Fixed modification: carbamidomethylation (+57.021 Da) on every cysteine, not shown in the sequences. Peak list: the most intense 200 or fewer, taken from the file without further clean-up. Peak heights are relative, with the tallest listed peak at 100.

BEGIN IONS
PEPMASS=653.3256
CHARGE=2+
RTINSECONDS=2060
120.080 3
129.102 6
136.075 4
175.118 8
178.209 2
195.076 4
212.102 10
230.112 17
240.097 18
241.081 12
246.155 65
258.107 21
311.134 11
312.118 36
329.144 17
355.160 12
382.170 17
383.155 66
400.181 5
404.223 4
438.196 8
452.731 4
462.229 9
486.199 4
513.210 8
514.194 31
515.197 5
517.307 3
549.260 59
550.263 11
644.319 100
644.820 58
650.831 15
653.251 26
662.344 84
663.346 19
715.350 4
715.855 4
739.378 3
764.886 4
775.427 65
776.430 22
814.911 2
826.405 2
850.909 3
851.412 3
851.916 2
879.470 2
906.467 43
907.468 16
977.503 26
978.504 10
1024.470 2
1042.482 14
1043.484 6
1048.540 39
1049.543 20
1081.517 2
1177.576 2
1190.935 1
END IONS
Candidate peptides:
1) QEAAMLLSTDAR (confidence 99%)
Formula: C53H92N16O20S
Theoretical neutral mass: 1304.6395 Da
Precursor mass error: -2.1 ppm
Matched intensity: 88%
Cleavages seen: 10 of 11
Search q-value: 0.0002
Neutral mass: 1304.637 Da
Residues whose order the peaks leave open: T9-D10
Explained peaks:
* 175.12 = y1
* 230.11 = a2
* 240.10 = b2-H2O
* 241.08 = b2-NH3
* 246.16 = y2
* 258.11 = b2
* 311.13 = b3-H2O
* 312.12 = b3-NH3
* 329.14 = b3
* 382.17 = b4-H2O
* 383.16 = b4-NH3
* 400.18 = b4
* 462.23 = y4
* 513.21 = b5-H2O
* 514.19 = b5-NH3
* 515.20 = b5-NH3 M+1
* 549.26 = y5
* 550.26 = y5 M+1
* 644.32 = precursor-H2O²⁺
* 644.82 = precursor-H2O²⁺ M+1
* 662.34 = y6
* 663.35 = y6 M+1
* 739.38 = b7-H2O
* 775.43 = y7
* 776.43 = y7 M+1
* 826.41 = b8-H2O
* 906.47 = y8
* 907.47 = y8 M+1
* 977.50 = y9
* 978.50 = y9 M+1
* 1042.48 = b10-H2O
* 1043.48 = b10-H2O M+1
* 1048.54 = y10
* 1049.54 = y10 M+1
* 1177.58 = y11

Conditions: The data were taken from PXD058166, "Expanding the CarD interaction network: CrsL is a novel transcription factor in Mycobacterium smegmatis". Sample origin: Mycolicibacterium smegmatis. The sample: material: cells; genotype: CarD-FLAG; treatment: anhydrotetracycline induction; dose: 1 ng/mL anhydrotetracycline; time: exponential phase (6 h); medium: Middlebrook 7H9 with 0.2% glycerol and 0.05% Tween 80; extract: anti-FLAG immunoprecipitation eluate. Digestion protease: trypsin. Instrument and fragmentation method: Orbitrap Fusion Lumos, HCD.